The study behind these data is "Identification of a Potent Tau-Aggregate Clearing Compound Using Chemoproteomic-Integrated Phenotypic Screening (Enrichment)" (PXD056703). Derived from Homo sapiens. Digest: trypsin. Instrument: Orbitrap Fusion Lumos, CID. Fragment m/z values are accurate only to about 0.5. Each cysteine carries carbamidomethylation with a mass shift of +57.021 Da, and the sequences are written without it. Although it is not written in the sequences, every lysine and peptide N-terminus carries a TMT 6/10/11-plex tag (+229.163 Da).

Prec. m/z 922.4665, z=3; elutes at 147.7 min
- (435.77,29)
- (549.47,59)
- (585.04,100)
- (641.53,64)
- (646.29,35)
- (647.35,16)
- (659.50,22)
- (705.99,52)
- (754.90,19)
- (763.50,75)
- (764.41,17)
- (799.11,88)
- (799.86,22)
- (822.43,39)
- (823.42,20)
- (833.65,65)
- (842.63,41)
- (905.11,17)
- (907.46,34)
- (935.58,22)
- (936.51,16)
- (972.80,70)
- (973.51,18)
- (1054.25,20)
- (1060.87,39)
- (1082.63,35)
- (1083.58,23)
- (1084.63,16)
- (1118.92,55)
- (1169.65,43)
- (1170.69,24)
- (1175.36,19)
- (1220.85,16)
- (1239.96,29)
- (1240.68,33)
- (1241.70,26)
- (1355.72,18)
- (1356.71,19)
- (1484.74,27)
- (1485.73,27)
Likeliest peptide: SVDDSHLNAIEDASFLYELEIR, probability 0.99
Modifications: only the fixed ones | Chemical formula: C119[13C]4H190N29[15N]O42 | Theoretical neutral mass: 2764.3758 Da | Precursor mass error: +0.7 ppm | Share of listed intensity explained: 89% | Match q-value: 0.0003 | Protein: Putative ATP-dependent RNA helicase DHX57 (DHX57, Q6P158) | Organism: Homo sapiens | Residues the ladder does not order: S1-D4, S5-H6, L7-N8, L19-E20, I21-R22
Ions assigned: 659.50 is y5, 822.43 is y6, 935.58 is y7, 1082.63 is y8, 1169.65 is y9, 1240.68 is y10, 1355.72 is y11, 1484.74 is y12, 799.86 is y13^2+, 1060.87 is y18^2+, 646.29 is b4, 435.77 is b6^2+, 549.47 is b8^2+, 585.04 is b9^2+, 641.53 is b10^2+, 705.99 is b11^2+, 763.50 is b12^2+, 799.11 is b13^2+, 842.63 is b14^2+, 972.80 is b16^2+, 1054.25 is b17^2+, 1118.92 is b18^2+, 1239.96 is b20^2+, 833.65 is b14-H2O^2+, 1175.36 is b19^2+ or y20^2+, 647.35 is b4 M+1, 823.42 is y6 M+1, 936.51 is y7 M+1, 1083.58 is y8 M+1, 1170.69 is y9 M+1, 1241.70 is y10 M+1, 1485.73 is y12 M+1